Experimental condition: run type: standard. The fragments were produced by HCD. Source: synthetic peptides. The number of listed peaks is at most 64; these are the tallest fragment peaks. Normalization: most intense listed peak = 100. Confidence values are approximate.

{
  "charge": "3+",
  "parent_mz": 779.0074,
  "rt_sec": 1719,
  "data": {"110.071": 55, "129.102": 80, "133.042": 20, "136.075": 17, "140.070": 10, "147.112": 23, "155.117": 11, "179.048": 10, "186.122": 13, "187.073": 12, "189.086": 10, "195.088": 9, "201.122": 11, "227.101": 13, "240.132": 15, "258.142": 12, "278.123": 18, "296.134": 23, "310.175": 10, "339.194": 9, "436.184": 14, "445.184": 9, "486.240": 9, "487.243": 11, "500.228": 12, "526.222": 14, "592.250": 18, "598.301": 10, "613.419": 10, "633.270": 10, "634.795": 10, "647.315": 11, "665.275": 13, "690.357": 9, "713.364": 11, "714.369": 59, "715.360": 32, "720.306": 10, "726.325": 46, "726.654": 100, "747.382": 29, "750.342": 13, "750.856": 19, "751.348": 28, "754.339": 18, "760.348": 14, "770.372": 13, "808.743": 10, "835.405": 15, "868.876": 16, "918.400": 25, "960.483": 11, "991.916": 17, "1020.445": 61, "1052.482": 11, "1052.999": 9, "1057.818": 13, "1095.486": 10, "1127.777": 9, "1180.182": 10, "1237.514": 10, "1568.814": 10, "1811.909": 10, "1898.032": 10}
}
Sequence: SAHGFTC[+57.0215]IC[+57.0215]PRGYTGAYC[+57.0215]EK
Match confidence: probable, 90%
Formula: C99H147N29O31S3 | Precursor mass error: +1.0 ppm | Matched intensity: 34% | Cleavages seen: 7 of 19 | Residues whose order the peaks leave open: S1-H3, T6-Y13, T14-A16, C18-E19
What each peak is: 129.10 -> y1-H2O; 1020.45 -> y17++; 110.07 -> immonium H; 918.40 -> y15++; 147.11 -> y1; 296.13 -> b3; 133.04 -> immonium C(cam); 278.12 -> b3-H2O; 754.34 -> b13++; 136.08 -> immonium Y; 991.92 -> y16++; 868.88 -> b16++; 436.18 -> y3; 500.23 -> b5; 258.14 -> y2-H2O